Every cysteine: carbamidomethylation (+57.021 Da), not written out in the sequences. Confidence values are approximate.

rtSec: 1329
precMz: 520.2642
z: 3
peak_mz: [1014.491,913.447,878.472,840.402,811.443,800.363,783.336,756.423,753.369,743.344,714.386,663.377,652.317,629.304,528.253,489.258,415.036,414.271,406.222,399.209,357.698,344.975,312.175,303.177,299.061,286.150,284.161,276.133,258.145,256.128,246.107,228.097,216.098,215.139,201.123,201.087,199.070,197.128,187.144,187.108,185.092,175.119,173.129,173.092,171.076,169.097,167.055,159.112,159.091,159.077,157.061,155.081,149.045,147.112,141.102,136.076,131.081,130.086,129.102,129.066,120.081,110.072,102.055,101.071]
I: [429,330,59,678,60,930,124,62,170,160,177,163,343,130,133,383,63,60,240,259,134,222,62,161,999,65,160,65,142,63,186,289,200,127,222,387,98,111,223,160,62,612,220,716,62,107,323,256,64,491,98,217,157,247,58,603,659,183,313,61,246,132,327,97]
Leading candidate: VSSASLTLGNTESHR
Estimated confidence: firm
Other contenders: none
Monoisotopic mass: 1557.7747 Da; Mass error: -2.5 ppm; Cleavages seen: 10 of 14; Organism: Phaeodactylum tricornutum
Assigned peaks:
| m/z | ion |
|---|---|
| 102.055 | immonium E |
| 110.072 | immonium H |
| 159.112 | a2 |
| 169.097 | b2-18 |
| 175.119 | y1 |
| 187.108 | b2 |
| 228.097 | SSA-18 internal |
| 246.107 | SSA internal |
| 256.128 | b3-18 |
| 312.175 | y2 |
| 399.209 | y3 |
| 528.253 | y4 |
| 629.304 | y5 |
| 743.344 | y6 |
| 783.336 | y7-17 |
| 800.363 | y7 |
| 913.447 | y8 |
| 1014.491 | y9 |
Probable second peptide in the scan: AESTYWQR, 2+, precursor 520.74. Ions: b2 201.087, y2 303.177, y3 489.258, y4 652.317, y5 753.369, y6 840.402

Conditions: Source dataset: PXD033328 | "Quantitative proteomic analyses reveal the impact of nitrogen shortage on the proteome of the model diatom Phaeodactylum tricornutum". Source organism: Phaeodactylum tricornutum. Recorded for this sample: strain: Pt1 CCMP2561; material: cells; time: 7 days. Proteins were proteolysed with trypsin. Instrument = Q Exactive HF; fragmentation = HCD.